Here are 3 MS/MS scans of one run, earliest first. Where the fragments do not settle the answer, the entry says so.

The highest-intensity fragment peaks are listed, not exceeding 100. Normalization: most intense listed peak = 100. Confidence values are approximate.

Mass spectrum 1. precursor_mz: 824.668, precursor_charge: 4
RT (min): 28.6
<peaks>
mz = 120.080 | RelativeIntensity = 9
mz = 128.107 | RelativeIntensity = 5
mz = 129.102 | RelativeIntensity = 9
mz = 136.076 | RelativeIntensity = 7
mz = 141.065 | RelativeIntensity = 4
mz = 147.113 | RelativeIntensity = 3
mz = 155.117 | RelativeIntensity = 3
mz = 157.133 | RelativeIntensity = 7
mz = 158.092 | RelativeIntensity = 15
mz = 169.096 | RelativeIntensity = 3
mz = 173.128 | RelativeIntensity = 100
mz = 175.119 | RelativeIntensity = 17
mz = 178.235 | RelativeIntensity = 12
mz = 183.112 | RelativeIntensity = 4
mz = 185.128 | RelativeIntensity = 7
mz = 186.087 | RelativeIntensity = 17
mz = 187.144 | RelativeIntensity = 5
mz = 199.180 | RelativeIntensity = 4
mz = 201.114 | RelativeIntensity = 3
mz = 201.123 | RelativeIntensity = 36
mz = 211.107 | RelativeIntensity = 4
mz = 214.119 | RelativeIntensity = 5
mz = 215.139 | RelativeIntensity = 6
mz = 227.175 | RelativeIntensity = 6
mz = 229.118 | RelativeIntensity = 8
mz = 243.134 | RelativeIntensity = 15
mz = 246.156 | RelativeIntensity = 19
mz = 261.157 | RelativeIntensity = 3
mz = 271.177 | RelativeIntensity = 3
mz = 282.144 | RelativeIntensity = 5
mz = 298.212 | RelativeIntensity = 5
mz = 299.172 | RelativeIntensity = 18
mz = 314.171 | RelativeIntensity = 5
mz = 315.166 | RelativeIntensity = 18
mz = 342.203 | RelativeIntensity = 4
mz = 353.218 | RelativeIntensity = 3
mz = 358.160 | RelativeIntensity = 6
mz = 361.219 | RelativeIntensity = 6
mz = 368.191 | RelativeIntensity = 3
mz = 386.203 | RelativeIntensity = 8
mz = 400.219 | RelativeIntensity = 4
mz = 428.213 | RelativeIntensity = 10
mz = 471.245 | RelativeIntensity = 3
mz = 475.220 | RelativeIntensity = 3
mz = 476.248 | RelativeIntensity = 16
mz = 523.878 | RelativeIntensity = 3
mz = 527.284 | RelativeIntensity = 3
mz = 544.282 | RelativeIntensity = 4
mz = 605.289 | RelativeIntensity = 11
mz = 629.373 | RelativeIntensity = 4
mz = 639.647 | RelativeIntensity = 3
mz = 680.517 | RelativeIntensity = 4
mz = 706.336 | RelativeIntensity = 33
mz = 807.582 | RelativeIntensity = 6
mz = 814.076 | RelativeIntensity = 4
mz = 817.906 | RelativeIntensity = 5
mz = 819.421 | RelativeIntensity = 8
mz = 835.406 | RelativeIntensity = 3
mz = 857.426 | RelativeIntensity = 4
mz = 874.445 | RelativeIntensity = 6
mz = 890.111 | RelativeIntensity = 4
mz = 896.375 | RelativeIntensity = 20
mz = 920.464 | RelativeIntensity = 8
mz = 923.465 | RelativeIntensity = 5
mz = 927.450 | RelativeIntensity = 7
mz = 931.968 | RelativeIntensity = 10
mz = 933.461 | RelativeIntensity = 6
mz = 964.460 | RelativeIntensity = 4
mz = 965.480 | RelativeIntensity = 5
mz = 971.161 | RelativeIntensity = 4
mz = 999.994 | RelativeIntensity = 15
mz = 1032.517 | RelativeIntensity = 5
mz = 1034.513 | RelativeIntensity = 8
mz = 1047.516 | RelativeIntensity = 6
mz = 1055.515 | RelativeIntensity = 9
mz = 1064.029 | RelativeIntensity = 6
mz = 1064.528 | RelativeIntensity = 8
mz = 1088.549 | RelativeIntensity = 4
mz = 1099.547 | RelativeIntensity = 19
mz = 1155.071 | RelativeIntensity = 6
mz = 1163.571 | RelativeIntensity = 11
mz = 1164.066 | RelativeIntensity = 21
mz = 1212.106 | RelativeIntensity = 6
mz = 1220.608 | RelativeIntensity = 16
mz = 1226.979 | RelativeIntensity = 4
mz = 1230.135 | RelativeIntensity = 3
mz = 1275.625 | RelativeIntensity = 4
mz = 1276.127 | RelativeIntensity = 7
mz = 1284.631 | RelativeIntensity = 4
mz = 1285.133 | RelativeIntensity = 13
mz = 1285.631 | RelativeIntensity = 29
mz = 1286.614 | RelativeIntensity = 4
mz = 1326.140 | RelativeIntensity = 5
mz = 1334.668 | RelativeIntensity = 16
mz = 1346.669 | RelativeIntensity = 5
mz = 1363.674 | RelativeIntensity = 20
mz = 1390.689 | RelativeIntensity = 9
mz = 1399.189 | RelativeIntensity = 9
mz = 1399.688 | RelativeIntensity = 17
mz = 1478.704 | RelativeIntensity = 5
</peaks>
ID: TVNALEVELQ[+0.9840]AQHNLRDSLENTLTETEAR
Match confidence: 95%
Close rivals: none
Modified residues: deamidation on Q10 | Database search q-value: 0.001 | Precursor neutral mass: 3294.643 Da
Peak labels:
mz,ion
157.133,internal AL-CO
158.092,y1-NH3
173.128,a2
175.119,y1
183.112,b2-H2O
185.128,internal AL
186.087,internal NA
187.144,internal TL-CO
201.123,b2
211.107,internal EV-H2O
214.119,internal VN
215.139,internal TL
229.118,internal EV
243.134,internal LE
246.156,y2
299.172,internal NAL
314.171,internal ALE
315.166,b3
342.203,internal LEV
358.160,internal EVE
368.191,b4-H2O
386.203,b4
428.213,internal NALE
471.245,internal LEVE
476.248,y4
605.289,y5
706.336,y6
814.076,y21+++
817.906,y14++
819.421,y7
874.445,y15++
890.111,y23+++
920.464,y8
999.994,y17++
1032.517,y27+++
1034.513,y9
1055.515,y18-NH3++
1064.029,y18++
1064.528,y18++ isotope
1099.547,y19++
1155.071,y20-H2O++
1163.571,y10
1164.066,y20++
1212.106,y21-NH3++
1220.608,y21++
1276.127,y22-H2O++
1285.133,y22++
1285.631,y22++ isotope
1326.140,y23-NH3++
1334.668,y23++
1363.674,y12
1390.689,y24-NH3++
1399.189,y24++
1399.688,y24++ isotope
1478.704,y13

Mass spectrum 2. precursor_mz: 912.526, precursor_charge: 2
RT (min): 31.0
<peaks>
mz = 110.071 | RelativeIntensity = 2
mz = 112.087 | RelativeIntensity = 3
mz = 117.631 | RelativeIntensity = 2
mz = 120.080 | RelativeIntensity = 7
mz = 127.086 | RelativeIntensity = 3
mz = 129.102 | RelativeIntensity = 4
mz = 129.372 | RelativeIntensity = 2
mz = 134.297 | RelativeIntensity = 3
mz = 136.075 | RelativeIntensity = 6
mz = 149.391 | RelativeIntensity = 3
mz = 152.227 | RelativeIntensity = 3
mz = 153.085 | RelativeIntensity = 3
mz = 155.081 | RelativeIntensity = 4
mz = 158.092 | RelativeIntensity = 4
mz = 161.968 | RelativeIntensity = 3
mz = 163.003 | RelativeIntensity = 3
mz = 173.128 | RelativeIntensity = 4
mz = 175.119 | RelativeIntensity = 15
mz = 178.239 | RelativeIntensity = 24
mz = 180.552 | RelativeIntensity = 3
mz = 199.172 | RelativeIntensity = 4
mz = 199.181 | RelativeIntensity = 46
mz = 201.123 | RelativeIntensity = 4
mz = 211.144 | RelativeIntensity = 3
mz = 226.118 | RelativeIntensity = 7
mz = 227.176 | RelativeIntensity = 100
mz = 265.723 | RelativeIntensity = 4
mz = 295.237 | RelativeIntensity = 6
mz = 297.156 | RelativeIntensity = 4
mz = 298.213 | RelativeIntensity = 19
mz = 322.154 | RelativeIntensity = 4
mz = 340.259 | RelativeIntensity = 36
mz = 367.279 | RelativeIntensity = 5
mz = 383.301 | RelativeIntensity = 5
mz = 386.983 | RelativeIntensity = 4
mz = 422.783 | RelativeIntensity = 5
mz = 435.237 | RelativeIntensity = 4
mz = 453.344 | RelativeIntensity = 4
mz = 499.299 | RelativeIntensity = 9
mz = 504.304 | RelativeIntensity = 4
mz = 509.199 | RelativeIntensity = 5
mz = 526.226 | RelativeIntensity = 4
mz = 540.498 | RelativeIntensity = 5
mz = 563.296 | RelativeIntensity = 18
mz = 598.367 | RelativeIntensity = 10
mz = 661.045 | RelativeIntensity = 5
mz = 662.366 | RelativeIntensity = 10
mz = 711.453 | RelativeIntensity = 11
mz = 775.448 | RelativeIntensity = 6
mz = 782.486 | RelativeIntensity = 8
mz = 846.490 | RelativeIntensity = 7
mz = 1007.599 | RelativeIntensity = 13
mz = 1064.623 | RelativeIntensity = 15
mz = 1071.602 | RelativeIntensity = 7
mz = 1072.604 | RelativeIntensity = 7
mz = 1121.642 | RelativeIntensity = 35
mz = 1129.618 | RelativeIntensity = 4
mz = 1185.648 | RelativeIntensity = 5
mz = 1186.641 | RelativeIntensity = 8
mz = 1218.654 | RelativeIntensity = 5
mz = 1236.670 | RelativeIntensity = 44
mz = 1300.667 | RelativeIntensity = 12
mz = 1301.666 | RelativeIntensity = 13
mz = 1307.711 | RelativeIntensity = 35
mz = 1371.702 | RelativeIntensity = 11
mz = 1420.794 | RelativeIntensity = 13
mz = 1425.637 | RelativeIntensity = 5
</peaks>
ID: LIILAN[+0.9840]GGPQALVQIM[+15.9949]R
Match confidence: 95%
Close rivals: none
Modified residues: deamidation on N6 and oxidation on M16 | Precursor neutral mass: 1823.037 Da
Peak labels:
mz,ion
112.087,immonium R-NH3
127.086,internal GP-CO
155.081,internal GP
158.092,y1-NH3
175.119,y1
199.181,a2
226.118,internal PQ
227.176,b2
297.156,internal PQA
298.213,internal ILA
322.154,y2
340.259,b3
435.237,y3
453.344,b4
499.299,y4-CH4SO
563.296,y4
598.367,y5-CH4SO
662.366,y5
711.453,y6-CH4SO
775.448,y6
782.486,y7-CH4SO
846.490,y7
1007.599,y9-CH4SO
1064.623,y10-CH4SO
1071.602,y9
1072.604,y9 isotope
1121.642,y11-CH4SO
1185.648,y11
1236.670,y12-CH4SO
1300.667,y12
1301.666,y12 isotope
1307.711,y13-CH4SO
1371.702,y13
1420.794,y14-CH4SO

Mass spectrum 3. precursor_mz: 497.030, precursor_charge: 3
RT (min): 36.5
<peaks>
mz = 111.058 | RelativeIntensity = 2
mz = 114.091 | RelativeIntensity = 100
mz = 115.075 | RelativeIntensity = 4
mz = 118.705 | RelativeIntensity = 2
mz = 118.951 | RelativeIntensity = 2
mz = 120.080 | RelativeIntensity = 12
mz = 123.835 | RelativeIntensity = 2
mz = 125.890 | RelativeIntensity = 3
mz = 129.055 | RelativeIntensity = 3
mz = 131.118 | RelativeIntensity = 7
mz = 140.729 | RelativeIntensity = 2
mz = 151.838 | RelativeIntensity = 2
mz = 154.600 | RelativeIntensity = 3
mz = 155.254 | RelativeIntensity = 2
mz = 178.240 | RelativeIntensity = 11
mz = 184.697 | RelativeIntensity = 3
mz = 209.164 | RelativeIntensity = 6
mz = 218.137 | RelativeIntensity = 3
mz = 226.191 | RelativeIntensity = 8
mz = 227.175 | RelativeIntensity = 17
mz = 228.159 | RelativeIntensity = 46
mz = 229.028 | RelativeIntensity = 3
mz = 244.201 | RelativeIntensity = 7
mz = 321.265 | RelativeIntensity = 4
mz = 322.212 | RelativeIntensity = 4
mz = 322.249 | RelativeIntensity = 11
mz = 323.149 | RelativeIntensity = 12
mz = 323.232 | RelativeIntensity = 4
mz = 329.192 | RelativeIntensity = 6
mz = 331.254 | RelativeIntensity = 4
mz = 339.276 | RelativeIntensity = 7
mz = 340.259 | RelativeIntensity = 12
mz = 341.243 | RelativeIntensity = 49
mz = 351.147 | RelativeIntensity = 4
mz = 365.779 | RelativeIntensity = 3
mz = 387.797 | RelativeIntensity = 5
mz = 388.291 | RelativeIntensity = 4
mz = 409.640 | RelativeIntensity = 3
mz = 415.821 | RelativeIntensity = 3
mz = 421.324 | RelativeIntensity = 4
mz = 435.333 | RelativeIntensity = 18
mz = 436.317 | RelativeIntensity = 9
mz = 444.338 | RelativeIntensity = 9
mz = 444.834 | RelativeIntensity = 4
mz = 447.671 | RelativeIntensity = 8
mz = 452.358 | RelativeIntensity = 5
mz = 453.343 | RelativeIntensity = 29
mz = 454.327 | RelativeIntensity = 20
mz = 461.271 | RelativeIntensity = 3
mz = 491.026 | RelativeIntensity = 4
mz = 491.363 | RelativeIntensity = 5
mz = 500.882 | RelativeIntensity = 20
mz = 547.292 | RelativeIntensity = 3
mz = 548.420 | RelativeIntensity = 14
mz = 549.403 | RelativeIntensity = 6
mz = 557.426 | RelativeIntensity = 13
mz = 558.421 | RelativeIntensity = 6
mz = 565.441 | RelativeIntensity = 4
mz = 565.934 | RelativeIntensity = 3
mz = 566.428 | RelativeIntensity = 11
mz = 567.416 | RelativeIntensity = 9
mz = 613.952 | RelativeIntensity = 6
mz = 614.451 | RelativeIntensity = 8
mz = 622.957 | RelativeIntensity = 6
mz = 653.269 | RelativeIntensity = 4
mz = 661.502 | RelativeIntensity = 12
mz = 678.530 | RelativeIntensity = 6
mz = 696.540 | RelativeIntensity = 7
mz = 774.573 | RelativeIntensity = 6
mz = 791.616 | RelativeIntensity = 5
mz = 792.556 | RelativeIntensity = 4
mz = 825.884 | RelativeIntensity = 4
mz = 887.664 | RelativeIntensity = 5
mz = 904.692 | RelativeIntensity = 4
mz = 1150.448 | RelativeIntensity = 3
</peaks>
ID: unknown
Precursor neutral mass: 1488.068 Da

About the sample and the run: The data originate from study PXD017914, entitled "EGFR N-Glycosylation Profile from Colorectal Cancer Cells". Taxonomy: Homo sapiens. The sample was digested using trypsin. Instrument: Orbitrap Fusion (fragmentation by HCD).